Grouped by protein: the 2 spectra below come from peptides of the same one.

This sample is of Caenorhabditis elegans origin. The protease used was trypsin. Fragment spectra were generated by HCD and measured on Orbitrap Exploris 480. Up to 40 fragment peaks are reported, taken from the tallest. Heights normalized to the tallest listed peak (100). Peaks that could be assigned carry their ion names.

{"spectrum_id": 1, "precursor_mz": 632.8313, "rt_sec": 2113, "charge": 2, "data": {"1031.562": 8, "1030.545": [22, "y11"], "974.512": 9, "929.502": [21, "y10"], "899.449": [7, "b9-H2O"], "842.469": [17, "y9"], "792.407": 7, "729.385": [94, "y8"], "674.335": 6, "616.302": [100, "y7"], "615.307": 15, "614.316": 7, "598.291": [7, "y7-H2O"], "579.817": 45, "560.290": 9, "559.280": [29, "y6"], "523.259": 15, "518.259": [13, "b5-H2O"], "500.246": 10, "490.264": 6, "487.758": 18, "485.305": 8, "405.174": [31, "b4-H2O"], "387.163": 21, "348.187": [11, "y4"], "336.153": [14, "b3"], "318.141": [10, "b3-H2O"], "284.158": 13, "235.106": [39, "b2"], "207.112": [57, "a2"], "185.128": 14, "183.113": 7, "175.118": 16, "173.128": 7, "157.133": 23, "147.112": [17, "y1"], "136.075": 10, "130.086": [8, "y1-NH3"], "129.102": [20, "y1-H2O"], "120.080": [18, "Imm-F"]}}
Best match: SFTSIIGPNGSGK
Match probability: 99%

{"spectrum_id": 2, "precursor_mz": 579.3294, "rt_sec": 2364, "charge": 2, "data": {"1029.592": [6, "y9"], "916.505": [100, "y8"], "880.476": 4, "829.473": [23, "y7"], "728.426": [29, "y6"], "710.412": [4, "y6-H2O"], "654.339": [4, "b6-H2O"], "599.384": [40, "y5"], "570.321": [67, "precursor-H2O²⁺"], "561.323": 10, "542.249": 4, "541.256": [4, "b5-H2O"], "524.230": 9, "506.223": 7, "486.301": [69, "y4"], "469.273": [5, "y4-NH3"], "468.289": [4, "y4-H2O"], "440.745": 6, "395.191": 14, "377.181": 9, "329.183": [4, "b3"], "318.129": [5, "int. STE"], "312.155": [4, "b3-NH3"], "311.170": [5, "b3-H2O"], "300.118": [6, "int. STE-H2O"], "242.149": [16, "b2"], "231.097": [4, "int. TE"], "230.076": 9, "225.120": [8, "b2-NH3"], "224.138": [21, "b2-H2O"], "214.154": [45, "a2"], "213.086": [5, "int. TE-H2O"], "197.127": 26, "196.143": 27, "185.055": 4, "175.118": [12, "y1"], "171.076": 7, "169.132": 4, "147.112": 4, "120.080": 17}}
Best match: QLSTELPTLR
Match probability: 99%

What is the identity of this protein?
Structural maintenance of chromosomes protein 4 (smc-4, Q20060).